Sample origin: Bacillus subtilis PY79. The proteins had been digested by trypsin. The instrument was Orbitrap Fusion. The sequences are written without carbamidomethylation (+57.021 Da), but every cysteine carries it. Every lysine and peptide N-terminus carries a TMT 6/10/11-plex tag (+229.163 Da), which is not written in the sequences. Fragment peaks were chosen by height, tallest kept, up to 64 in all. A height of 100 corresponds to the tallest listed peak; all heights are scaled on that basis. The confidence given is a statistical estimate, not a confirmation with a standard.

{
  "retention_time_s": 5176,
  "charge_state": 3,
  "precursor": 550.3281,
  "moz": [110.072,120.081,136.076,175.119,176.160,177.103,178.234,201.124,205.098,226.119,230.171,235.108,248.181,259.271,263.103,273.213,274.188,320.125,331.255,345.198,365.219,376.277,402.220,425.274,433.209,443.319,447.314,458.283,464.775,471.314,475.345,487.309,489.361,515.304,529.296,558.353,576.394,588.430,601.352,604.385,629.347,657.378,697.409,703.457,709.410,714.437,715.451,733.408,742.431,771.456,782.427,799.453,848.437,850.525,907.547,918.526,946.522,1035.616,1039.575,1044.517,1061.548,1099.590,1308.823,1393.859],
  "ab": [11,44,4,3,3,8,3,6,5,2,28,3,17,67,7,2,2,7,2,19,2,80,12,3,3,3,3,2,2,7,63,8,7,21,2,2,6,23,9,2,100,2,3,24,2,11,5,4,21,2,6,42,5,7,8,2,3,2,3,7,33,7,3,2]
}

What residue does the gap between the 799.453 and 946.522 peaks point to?
Here the gap is 147.069, a match for phenylalanine (F) with its residue mass of 147.068.

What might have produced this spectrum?
NGIDIGFDLVK
Posterior probability: 0.99

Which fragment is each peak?
120.08 imm(F), 177.10 internal GF-CO, 205.10 internal GF, 230.17 whole tag, 235.11 internal FD-CO, 263.10 internal FD, 320.13 internal GFD, 376.28 y1, 433.21 internal DIGF, 475.35 y2, 588.43 y3, 601.35 a4, 629.35 b4, 703.46 y4, 714.44 a5, 742.43 b5, 771.46 a6, 782.43 b6-NH3, 799.45 b6, 850.53 y5, 907.55 y6, 918.53 a7, 946.52 b7, 1044.52 b8-NH3, 1061.55 b8

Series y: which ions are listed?
y1, y2, y3, y4, y5 and y6.

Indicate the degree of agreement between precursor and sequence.
The calculated value is m/z 550.3273, and the resulting error is +1.4 ppm.